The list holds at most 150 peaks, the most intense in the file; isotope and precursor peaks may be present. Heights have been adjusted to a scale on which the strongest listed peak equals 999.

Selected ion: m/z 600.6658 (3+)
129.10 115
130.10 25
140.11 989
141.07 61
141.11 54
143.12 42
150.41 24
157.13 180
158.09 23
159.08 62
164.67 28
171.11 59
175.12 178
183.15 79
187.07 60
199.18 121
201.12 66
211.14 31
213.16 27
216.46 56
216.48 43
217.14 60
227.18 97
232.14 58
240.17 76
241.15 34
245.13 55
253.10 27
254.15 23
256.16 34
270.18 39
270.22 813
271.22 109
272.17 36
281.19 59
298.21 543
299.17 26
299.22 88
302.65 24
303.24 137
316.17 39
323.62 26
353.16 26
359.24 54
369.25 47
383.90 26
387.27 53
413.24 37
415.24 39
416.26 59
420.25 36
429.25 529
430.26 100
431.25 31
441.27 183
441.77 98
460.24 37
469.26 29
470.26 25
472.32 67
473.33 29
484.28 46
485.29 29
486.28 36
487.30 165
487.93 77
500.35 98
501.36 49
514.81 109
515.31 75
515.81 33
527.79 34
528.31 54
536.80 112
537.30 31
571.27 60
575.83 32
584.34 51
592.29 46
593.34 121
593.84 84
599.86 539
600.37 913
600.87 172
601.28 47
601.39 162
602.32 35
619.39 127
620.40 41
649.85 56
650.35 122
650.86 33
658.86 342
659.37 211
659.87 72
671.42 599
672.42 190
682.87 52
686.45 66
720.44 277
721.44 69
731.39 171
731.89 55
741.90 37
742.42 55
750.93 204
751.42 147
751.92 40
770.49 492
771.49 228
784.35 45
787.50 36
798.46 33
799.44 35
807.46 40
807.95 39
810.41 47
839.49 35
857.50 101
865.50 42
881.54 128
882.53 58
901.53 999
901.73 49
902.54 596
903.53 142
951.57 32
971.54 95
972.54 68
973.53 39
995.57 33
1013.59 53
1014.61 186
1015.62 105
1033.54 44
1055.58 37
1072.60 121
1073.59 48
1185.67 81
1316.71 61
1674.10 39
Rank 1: ADLK(prop)MLTNHTFIK(prop)R
Confidence: good
Also possible: none in contention
Mods: propionylation on K4 and propionylation on K13
Chemical formula: C81H134N22O22S
Theoretical neutral mass: 1798.9764 Da
Precursor mass error: -0.4 ppm
Backbone bonds with an ion: 12 of 13
Measured neutral mass: 1798.976 Da
Annotated peaks: y1 175.12, y2 359.24, y3 472.32, y4 619.39, y5 720.44, y6 857.50, y6++ 429.25, y7 971.54, y7++ 486.28, y8 1072.60, y8++ 536.80, y9 1185.67, y9++ 593.34, y10 1316.71, y10++ 658.86, y11++ 750.93, y12++ 807.46, b2 187.07, b4 484.28, y1-NH3 158.09, y6-H2O 839.49, y6-H2O++ 420.25, y8-NH3 1055.58, y8-H2O++ 527.79, y9-H2O++ 584.34, y10-H2O++ 649.85, y10-NH3++ 650.35, y12-H2O++ 798.46, a2 159.08, internal TNH 353.16, internal DLK(prop) 413.24, y3 13C 473.33, y8++ 13C 537.30, y9++ 13C 593.84, y4 13C 620.40, y10++ 13C 659.37, y10++ 13C2 659.87, y5 13C 721.44, y11++ 13C 751.42, y11++ 13C2 751.92, y7 13C 972.54

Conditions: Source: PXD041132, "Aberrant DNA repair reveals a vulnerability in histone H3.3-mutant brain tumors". The sample was taken from Homo sapiens. Sample details: strain: U2OS; material: cells (histone gel bands from total extract). Digestion enzyme: trypsin. How were the spectra acquired? On Q Exactive HF, using HCD.